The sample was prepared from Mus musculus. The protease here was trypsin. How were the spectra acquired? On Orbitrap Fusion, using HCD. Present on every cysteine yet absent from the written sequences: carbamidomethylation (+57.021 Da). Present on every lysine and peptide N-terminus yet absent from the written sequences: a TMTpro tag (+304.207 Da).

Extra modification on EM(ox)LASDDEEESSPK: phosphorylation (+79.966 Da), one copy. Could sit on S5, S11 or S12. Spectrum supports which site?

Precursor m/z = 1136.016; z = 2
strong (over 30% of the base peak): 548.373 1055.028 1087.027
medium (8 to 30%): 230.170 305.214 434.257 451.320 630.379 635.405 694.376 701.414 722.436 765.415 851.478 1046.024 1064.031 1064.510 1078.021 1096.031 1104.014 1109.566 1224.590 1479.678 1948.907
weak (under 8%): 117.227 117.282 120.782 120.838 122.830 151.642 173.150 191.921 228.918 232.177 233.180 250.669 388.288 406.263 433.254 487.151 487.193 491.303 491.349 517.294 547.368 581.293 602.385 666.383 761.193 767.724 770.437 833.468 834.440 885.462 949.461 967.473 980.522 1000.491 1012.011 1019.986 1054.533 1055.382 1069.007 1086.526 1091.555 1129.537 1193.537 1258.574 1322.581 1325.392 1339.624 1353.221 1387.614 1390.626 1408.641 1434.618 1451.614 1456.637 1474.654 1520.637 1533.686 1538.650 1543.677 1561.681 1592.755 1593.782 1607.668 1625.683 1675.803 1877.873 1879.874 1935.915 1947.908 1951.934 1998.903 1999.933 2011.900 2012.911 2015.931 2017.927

The site that agrees with y4 at 722.436, y7 at 1109.566 and y8 at 1224.590 is S5 and not S11. The assignment to S5 agrees with y3 at 635.405, y4 at 722.436 and y8 at 1224.590, while the assignment to S12 does not. With the modification at S5, the peptide reads EM(ox)LAS(ph)DDEEESSPK.

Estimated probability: 99%
Peak labels:
305.214	intact tag
406.263	a1
434.257	b1
451.320	y1
517.294	b2-CH4SO
548.373	y2
581.293	b2
630.379	b3-CH4SO
635.405	y3
666.383	a3
694.376	b3
701.414	b4-CH4SO
722.436	y4
765.415	b4
833.468	y5-H2O
834.440	b5-H3PO4
851.478	y5
949.461	b6-H3PO4
980.522	y6
1087.027	precursor-H3PO4^2
1091.555	y7-H2O
1104.014	precursor-CH4SO^2
1109.566	y7
1193.537	b8-H3PO4
1224.590	y8
1322.581	b9-H3PO4
1339.624	y9
1408.641	y10-H3PO4
1451.614	b10-H3PO4
1479.678	y11-H3PO4
1538.650	b11-H3PO4
1592.755	y12-H3PO4
1625.683	b12-H3PO4